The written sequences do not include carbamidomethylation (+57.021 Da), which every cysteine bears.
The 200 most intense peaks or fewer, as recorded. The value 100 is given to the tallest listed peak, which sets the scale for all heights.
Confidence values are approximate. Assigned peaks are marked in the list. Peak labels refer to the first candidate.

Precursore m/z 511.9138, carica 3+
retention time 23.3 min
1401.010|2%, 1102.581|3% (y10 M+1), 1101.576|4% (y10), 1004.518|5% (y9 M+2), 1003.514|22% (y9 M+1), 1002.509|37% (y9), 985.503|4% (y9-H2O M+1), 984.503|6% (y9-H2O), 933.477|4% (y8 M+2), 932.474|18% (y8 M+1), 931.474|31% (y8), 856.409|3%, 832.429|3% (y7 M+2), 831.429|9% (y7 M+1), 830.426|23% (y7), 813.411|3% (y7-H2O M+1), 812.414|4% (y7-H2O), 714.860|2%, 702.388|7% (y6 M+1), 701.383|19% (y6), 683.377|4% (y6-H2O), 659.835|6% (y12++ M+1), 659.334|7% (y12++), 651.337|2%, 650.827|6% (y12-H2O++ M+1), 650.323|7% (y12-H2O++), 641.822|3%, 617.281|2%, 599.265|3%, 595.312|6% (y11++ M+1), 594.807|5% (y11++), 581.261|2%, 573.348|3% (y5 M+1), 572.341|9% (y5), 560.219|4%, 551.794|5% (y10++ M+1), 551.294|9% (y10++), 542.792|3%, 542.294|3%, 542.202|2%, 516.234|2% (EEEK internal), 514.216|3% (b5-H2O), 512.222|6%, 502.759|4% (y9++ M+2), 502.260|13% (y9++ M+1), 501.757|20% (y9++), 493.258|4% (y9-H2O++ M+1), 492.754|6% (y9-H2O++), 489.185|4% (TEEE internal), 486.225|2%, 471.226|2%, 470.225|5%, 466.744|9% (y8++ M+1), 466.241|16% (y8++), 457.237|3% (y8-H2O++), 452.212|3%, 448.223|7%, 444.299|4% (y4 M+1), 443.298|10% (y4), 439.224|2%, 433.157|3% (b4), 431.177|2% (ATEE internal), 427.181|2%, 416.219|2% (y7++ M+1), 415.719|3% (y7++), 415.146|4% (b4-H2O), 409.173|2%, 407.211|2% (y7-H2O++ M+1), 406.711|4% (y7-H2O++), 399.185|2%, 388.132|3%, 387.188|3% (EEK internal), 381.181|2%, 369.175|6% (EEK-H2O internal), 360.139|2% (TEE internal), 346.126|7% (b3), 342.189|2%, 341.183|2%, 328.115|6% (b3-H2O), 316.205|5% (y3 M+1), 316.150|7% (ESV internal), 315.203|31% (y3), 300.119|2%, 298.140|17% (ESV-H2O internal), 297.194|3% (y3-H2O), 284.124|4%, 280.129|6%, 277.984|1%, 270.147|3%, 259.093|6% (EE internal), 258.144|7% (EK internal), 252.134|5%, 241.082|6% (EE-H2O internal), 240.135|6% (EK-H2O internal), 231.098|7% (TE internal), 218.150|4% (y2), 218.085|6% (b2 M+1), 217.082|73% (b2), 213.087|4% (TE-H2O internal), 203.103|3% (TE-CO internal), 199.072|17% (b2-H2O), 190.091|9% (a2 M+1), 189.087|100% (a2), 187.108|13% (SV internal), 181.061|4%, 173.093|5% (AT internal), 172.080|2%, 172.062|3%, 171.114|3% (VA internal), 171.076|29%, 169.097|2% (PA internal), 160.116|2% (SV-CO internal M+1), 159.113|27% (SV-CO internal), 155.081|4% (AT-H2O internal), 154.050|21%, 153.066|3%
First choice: SEESVATEEEKPAK, almost certain, 99%
Formula: C63H104N16O28
Theoretical neutral mass: 1532.7206 Da
Precursor error: -0.7 ppm
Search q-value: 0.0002
Taxon: Ramazzottius varieornatus
Observed mass: 1532.720 Da

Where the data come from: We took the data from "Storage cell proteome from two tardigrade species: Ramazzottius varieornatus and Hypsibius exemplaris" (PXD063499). Species in the dataset: Ramazzottius varieornatus and Hypsibius exemplaris. Two tardigrade species with different desiccation tolerance were compared by proteomics of their isolated storage cells, aiming to identify protein differences that could explain the tolerance disparity. Storage cells were isolated from starved adult animals of each species. The sample: material: storage cells; treatment: starved 48 h. Enzymatic digestion was performed using trypsin. Run on Orbitrap Exploris 480, fragmented with HCD.